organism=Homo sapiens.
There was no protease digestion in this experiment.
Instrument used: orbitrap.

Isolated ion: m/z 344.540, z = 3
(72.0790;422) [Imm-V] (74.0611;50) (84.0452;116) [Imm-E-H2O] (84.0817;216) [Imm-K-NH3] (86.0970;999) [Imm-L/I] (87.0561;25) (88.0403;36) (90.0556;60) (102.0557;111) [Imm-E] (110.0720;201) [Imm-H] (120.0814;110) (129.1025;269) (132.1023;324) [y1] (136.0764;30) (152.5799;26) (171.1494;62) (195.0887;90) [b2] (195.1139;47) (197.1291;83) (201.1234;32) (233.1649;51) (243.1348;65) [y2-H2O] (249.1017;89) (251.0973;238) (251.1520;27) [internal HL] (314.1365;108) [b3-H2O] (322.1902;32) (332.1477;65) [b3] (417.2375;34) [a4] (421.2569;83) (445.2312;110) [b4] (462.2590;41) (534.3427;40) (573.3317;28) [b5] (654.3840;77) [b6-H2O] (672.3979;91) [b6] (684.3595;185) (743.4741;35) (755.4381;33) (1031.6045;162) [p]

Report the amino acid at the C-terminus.
Leucine or isoleucine, L/I.

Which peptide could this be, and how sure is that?
* HGHLKVVEL (prob. 99%)

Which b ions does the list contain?
b2, b3, b4, b5 and b6.

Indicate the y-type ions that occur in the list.
y1.

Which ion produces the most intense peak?
m/z 86.0970 is Imm-L/I: the immonium ion of leucine or isoleucine.